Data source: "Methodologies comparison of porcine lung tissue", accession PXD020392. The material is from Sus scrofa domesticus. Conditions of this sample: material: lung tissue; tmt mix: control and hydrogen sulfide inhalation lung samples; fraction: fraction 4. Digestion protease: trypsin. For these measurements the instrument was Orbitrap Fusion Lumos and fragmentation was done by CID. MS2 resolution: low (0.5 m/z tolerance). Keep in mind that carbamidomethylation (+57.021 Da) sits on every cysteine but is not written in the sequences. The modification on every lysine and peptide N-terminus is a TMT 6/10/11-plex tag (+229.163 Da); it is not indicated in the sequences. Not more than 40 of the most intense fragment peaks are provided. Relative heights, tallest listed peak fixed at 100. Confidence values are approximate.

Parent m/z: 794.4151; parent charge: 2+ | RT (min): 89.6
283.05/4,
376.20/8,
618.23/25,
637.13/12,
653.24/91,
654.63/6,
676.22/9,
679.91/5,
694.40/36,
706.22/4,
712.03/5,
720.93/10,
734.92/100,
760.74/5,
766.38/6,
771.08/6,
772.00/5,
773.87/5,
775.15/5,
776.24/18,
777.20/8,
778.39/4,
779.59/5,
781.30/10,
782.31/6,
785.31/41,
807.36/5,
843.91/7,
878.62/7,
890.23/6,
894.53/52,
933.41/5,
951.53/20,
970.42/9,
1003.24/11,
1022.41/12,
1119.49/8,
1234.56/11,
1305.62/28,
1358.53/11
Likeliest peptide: LFQYLGPADAYT, 99%
Mass error: -1.7 ppm; Matched intensity: 45%; Bond coverage: 7 of 11; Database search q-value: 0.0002
Interpreted peaks: 894.53 -> b5 | 785.31 -> prec-H2O²⁺ | 694.40 -> y7 | 1305.62 -> b10 | 618.23 -> b3 | 951.53 -> b6 | 637.13 -> y6 | 1234.56 -> b9 | 781.30 -> b4 | 970.42 -> y9 | 676.22 -> y7-H2O | 1119.49 -> b8 | 782.31 -> b4 M+1 | 933.41 -> b6-H2O | 807.36 -> y8 | 283.05 -> y2